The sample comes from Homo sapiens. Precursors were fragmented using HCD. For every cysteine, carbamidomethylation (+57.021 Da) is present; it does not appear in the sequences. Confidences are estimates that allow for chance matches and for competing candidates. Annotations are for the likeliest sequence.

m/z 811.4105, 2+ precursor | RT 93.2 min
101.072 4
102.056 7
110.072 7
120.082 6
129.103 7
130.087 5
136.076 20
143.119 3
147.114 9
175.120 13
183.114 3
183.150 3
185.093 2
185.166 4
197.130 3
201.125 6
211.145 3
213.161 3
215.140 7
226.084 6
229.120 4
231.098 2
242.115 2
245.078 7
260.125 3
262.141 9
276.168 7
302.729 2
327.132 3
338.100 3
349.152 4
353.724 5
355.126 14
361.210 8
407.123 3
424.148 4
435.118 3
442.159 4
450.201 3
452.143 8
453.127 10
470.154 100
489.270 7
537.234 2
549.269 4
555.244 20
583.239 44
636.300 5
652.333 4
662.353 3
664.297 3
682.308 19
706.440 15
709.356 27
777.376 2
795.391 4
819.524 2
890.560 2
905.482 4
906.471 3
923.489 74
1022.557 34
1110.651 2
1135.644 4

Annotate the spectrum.
a(1) at 101.072, Imm-E at 102.056, y(1)-H2O at 129.103, y(1)-NH3 at 130.087, Imm-Y at 136.076, y(1) at 147.114, internal LV-CO at 185.166, internal LT-H2O at 197.130, internal DL-CO at 201.125, internal LV at 213.161, internal LT at 215.140, b(2)-NH3 at 226.084, internal DL at 229.120, internal ED at 245.078, y(2) at 262.141, internal GYQ at 349.152, b(3)-NH3 at 355.126, y(3) at 361.210, internal TGYQ at 450.201, b(4)-NH3 at 470.154, y(4) at 489.270, b(5)-NH3 at 583.239, y(5) at 652.333, b(6)-NH3 at 682.308, y(6) at 709.356, b(7)-NH3 at 795.391, y(8)-H2O at 905.482, y(8)-NH3 at 906.471, y(8) at 923.489, y(9) at 1022.557, y(10) at 1135.644

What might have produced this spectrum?
QNEDLVLTGYQVDK
Probability: 99%

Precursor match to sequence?
Theory gives m/z 811.4070; the error is then +4.3 ppm.

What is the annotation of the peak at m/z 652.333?
m/z 652.333 corresponds to y(5), i.e. the last 5 residues (YQVDK), charge 1+.

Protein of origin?
Cystatin-A (CSTA, P01040), residues 76 to 89.

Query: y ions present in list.
y1, y2, y3, y4, y5, y6, y8, y9 and y10.